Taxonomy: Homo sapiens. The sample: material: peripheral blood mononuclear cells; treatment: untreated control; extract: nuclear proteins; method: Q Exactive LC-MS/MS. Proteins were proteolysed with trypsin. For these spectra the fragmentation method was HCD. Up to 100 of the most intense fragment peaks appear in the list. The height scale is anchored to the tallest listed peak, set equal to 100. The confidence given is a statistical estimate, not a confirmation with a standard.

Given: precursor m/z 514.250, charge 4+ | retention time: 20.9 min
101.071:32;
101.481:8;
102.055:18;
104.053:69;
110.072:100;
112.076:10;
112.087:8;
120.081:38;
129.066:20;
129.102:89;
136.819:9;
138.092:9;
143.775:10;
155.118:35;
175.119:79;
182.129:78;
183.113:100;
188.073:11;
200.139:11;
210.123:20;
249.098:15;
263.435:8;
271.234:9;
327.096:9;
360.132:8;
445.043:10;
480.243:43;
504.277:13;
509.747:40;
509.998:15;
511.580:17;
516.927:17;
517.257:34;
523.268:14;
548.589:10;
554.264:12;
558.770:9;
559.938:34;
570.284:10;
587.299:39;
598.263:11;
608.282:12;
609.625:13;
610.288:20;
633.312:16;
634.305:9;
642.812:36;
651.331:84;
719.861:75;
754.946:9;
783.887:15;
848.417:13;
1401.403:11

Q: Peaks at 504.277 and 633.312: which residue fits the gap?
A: The match is glutamate (E): gap 129.035, residue mass 129.043.

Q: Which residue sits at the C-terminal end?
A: Arginine, i.e. R.

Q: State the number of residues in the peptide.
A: A total of 16 residues.

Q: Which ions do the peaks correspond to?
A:
175.12 y1 +R
504.28 y4 +SLE
633.31 y5 +E
523.27 y8 2+ +QRQ
587.30 y9 2+ +Q
651.33 y10 2+ +Q
719.86 y11 2+ +H
480.24 y11 3+
783.89 y12 2+ +Q
848.42 y13 2+ +E
609.63 y14 3+ +M
642.81 y10-NH3 2+
210.12 b2-H2O
598.26 b5-H2O
101.07 a1
200.14 a2
509.75 prec-H2O 4+
510.00 prec-NH3 4+
102.06 Imm-E
104.05 Imm-M
110.07 Imm-H
112.09 Imm-R-NH3

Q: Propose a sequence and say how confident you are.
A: QVMEQHQQQRQESLER
Estimated confidence: very high

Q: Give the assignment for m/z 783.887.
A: m/z 783.887 is due to y12 2+, that is, the last 12 residues (QHQQQRQESLER), charge 2+.

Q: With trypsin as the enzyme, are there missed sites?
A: 1 missed: after R10.